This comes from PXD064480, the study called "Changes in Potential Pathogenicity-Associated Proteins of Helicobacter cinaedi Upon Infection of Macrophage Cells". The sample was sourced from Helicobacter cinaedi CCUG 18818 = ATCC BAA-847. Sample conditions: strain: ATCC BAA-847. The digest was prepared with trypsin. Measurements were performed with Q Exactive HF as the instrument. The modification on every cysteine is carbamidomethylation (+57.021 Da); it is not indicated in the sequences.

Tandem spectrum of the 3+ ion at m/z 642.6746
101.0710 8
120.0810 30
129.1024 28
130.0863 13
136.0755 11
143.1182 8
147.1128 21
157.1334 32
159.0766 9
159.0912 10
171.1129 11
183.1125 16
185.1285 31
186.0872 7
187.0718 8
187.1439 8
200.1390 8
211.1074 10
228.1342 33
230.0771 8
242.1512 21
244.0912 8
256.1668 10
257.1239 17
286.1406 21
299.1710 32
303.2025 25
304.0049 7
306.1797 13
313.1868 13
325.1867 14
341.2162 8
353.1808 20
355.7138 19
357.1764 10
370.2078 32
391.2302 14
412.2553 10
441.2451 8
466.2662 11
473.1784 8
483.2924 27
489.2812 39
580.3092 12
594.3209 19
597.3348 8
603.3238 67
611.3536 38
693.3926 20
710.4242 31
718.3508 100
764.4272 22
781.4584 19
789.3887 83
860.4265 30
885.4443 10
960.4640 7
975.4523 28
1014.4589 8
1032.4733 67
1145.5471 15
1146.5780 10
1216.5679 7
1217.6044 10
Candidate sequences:
1) LNAALQVALGDAAN[Deamidated]NWGVK - good
2) LNAALQVALGDAANN[Deamidated]WGVK - speculative
Positional isomers that this scan does not fully resolve.
Modified residues: deamidation on N14; Chemical formula: C85H136N24O27; Precursor error: +0.7 ppm; Intensity explained: 83%; Bonds covered: 16 of 18; Protein match: Mec-2 family protein (HCBAA847_1951, A0AAI8MPP6); Position in protein: 135-153; Measured neutral mass: 1925.002 Da; Residues the ladder does not order: L1-N2, G17-V18
Labelled peaks, assuming the first:
101.0710 8 Q immonium
120.0810 30 ?
129.1024 28 y1-H2O
130.0863 13 y1-NH3
136.0755 11 ?
143.1182 8 int. VA-CO
147.1128 21 y1
157.1334 32 int. AL-CO
159.0766 9 int. DA-CO
159.0912 10 W immonium
171.1129 11 int. VA
183.1125 16 ?
185.1285 31 int. AL
186.0872 7 int. NA
187.0718 8 int. DA
187.1439 8 ?
200.1390 8 a2
211.1074 10 b2-NH3
228.1342 33 b2
230.0771 8 int. N[Deamidated]N
242.1512 21 int. LQ
244.0912 8 int. GDA
256.1668 10 int. AAL
257.1239 17 int. NAA
286.1406 21 int. LGD
299.1710 32 b3
303.2025 25 y3
304.0049 7 ?
306.1797 13 ?
313.1868 13 int. ALQ
325.1867 14 ?
341.2162 8 int. LQV
353.1808 20 b4-NH3
355.7138 19 ?
357.1764 10 int. ALGD
370.2078 32 b4
391.2302 14 ?
412.2553 10 int. ALQV
441.2451 8 ?
466.2662 11 b5-NH3
473.1784 8 int. N[Deamidated]NWG
483.2924 27 b5
489.2812 39 y4
580.3092 12 ?
594.3209 19 b6-NH3
597.3348 8 ?
603.3238 67 y5
611.3536 38 b6
693.3926 20 b7-NH3
710.4242 31 b7
718.3508 100 y6
764.4272 22 b8-NH3
781.4584 19 b8
789.3887 83 y7
860.4265 30 y8
885.4443 10 ?
960.4640 7 ?
975.4523 28 y9
1014.4589 8 y10-H2O
1032.4733 67 y10
1145.5471 15 ?
1146.5780 10 ?
1216.5679 7 ?
1217.6044 10 ?